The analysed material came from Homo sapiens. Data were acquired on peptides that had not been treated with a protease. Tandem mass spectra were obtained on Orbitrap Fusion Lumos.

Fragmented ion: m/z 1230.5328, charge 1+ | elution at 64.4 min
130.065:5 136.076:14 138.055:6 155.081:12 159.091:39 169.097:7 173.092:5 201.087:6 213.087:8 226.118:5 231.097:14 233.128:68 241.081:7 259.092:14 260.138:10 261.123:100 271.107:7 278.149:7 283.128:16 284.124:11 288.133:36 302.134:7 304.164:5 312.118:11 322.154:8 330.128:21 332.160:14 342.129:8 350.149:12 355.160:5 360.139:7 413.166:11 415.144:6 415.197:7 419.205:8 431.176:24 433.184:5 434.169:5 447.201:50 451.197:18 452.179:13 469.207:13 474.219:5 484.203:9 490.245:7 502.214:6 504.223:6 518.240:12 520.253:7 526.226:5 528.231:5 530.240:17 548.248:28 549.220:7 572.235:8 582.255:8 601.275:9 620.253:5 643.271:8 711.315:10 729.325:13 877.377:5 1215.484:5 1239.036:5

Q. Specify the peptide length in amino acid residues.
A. 10 amino acid residues.

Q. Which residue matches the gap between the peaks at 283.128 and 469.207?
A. The interval measures 186.079 and matches tryptophan (W), residue mass 186.079.

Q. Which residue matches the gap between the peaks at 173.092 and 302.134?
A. Here the gap is 129.042, a match for glutamate (E) with its residue mass of 129.043.

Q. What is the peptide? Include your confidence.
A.
#1 ATEEAPYWTY - firm, 99%

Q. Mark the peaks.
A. 159.091 -> immonium W, 431.176 -> b4, 451.197 -> y3-H2O, 283.128 -> y2, 136.076 -> immonium Y, 469.207 -> y3, 729.325 -> y5, 711.315 -> y5-H2O, 484.203 -> b5-H2O, 302.134 -> b3, 502.214 -> b5, 474.219 -> a5, 173.092 -> b2